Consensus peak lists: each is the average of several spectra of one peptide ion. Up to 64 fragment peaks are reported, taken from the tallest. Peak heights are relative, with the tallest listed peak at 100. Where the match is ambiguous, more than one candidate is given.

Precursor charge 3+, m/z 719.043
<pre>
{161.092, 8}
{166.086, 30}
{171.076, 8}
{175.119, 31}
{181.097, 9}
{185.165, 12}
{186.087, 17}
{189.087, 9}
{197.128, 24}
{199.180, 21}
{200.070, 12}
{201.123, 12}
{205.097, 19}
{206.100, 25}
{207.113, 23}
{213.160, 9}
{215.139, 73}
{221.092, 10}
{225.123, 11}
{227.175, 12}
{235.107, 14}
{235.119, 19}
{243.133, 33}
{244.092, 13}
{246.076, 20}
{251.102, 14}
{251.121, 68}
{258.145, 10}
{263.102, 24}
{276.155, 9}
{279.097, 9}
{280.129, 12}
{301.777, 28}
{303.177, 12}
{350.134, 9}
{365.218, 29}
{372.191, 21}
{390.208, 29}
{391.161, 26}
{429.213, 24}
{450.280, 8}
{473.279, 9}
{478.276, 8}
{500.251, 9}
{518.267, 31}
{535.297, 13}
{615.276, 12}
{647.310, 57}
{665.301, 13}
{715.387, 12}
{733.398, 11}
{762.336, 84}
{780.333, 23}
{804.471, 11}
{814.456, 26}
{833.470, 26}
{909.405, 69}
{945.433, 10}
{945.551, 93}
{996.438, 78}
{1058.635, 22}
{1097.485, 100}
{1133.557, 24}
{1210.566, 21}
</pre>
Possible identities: {"LLNHGPTVLITSFDEQSQR": 0.99}
Elemental formula: C94H151N27O31; Share of listed intensity explained: 67%; Taxon: Escherichia coli; Residues whose order the peaks leave open: N3-H4, P6-T7, V8-L9
Ions assigned: 161.092 int TS-CO; 171.076 int TS-H2O; 175.119 y1; 185.165 int VL-CO; 189.087 int TS; 197.128 int IT-H2O; 199.180 a2; 201.123 int TV; 207.113 int SF-CO; 213.160 int VL; 215.139 int IT; 227.175 b2; 235.107 int SF; 251.121 y4-NH3++; 263.102 int FD; 303.177 y2; 350.134 int SFD; 390.208 y3; 450.280 a4; 473.279 b9++; 478.276 b4; 500.251 y4-H2O; 518.267 y4; 535.297 b5; 647.310 y5; 715.387 b7-H2O; 733.398 b7; 762.336 y6; 814.456 b8-H2O; 909.405 y7; 945.551 b9; 996.438 y8; 1058.635 b10; 1097.485 y9; 1210.566 y10

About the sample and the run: This sample is of Escherichia coli origin. Fragmentation by HCD.